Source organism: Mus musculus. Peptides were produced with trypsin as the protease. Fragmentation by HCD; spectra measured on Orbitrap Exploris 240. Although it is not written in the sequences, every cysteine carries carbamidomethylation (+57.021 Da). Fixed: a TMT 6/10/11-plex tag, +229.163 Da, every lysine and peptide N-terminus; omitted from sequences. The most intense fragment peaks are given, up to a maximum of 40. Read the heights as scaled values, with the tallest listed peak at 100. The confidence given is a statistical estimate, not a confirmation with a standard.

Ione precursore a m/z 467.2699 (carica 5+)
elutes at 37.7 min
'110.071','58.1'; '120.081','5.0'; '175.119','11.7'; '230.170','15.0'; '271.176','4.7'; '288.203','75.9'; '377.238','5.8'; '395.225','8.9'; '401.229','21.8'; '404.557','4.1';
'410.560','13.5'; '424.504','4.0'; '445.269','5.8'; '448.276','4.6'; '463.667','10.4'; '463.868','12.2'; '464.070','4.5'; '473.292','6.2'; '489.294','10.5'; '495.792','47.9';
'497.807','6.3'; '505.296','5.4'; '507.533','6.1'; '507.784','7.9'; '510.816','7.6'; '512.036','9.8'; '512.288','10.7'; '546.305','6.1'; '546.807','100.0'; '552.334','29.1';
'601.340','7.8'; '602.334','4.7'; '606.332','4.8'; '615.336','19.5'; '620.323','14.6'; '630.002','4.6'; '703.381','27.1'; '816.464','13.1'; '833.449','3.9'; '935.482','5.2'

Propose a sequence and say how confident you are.
1. FAGDKDHLTKEDLR	almost certain, 99%

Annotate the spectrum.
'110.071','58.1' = immonium H; '120.081','5.0' = immonium F; '175.119','11.7' = y1; '230.170','15.0' = cleaved tag; '271.176','4.7' = y2-NH3; '288.203','75.9' = y2; '377.238','5.8' = b1; '395.225','8.9' = ?; '401.229','21.8' = ?; '404.557','4.1' = ?;
'410.560','13.5' = b7³⁺; '424.504','4.0' = ?; '445.269','5.8' = y5²⁺; '448.276','4.6' = b2; '463.667','10.4' = parent-H2O⁵⁺; '463.868','12.2' = parent-NH3⁵⁺; '464.070','4.5' = parent-NH3⁵⁺+i; '473.292','6.2' = int DK; '489.294','10.5' = b5²⁺; '495.792','47.9' = y6²⁺;
'497.807','6.3' = ?; '505.296','5.4' = b3; '507.533','6.1' = ?; '507.784','7.9' = ?; '510.816','7.6' = ?; '512.036','9.8' = ?; '512.288','10.7' = ?; '546.305','6.1' = ?; '546.807','100.0' = b6²⁺; '552.334','29.1' = y7²⁺;
'601.340','7.8' = ?; '602.334','4.7' = int KED; '606.332','4.8' = b7-H2O²⁺; '615.336','19.5' = b7²⁺; '620.323','14.6' = b4; '630.002','4.6' = ?; '703.381','27.1' = int TKED; '816.464','13.1' = ?; '833.449','3.9' = ?; '935.482','5.2' = ?

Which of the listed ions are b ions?
b1, b2, b3, b4, b5, b6 and b7.

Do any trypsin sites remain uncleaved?
Uncut after K5 and K10; total 2.